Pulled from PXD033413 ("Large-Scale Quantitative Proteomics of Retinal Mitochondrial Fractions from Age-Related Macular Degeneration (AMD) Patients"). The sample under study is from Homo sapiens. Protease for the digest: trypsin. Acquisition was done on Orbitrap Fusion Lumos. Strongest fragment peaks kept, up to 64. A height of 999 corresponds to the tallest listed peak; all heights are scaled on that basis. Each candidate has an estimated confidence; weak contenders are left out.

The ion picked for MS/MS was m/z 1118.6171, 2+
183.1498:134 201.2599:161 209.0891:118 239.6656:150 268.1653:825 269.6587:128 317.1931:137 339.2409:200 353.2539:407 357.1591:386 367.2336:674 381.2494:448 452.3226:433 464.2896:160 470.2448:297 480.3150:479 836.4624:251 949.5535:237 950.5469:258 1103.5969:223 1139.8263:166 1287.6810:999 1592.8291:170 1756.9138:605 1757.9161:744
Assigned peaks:
y9 1103.5969
y11 1287.6810
y15 1756.9138
b3 268.1653
b4 381.2494
b5 480.3150
b8 836.4624
b9 949.5535
a2 183.1498
a4 353.2539
a5 452.3226
PMQ internal 357.1591
PGIV internal 367.2336
PGIVP internal 464.2896
PMQI internal 470.2448
y15 13C 1757.9161
Likeliest peptide: IPGIVPMQIPSPEVFEELIK
Confidence in the match: probable
Elemental formula: C105H170N22O29S
Mass error: -1.3 ppm
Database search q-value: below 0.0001
Protein match: Retinol-binding protein 3 (RBP3, P10745)
Species: Homo sapiens
Precursor neutral mass: 2235.220 Da